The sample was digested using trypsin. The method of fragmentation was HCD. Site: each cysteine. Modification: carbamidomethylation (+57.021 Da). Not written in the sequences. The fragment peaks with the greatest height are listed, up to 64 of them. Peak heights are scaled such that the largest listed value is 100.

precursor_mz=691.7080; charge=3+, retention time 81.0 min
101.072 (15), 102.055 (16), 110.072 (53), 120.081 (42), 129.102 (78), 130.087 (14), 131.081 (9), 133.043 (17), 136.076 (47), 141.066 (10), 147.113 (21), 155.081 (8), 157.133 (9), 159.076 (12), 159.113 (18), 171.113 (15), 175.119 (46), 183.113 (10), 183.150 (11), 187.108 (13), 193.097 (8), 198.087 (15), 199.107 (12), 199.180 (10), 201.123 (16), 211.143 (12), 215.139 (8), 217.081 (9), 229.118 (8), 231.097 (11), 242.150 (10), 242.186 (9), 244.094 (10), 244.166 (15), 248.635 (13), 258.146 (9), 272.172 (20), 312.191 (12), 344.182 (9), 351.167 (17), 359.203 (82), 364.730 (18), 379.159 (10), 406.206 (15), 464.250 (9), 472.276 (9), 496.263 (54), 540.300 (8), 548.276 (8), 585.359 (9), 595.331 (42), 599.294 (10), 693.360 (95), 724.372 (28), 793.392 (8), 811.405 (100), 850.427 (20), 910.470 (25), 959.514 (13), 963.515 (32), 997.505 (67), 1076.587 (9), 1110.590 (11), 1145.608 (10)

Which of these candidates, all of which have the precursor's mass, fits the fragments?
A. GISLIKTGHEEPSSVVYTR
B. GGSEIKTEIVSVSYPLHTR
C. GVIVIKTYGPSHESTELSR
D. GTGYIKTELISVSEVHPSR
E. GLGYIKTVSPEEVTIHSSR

D
Matched fragment ions of the b and y series: 3 for A, 1 for B, 1 for C, 15 for D and 3 for E.

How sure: 90%
Peaks accounted for:
ion	m/z
y(1)	175.119
y(3)	359.203
y(4)	496.263
y(4) 2+	248.635
y(5)	595.331
y(6)	724.372
y(7)	811.405
y(7) 2+	406.206
y(8)	910.470
y(9)	997.505
y(10)	1110.590
b(2)	159.076
b(4)	379.159
b(8)	850.427
b(9)	963.515
y(7)-H2O	793.392
b(2)-H2O	141.066
b(3)-H2O	198.087
a(2)	131.081
a(4)	351.167
internal SV-CO	159.113
internal IS-H2O	183.113
internal SV	187.108
internal IS	201.123
internal SE	217.081
internal EV	229.118
internal TE	231.097
internal IK	242.186
internal TEL	344.182
internal IKTE	472.276
imm(E)	102.055
imm(H)	110.072
imm(Y)	136.076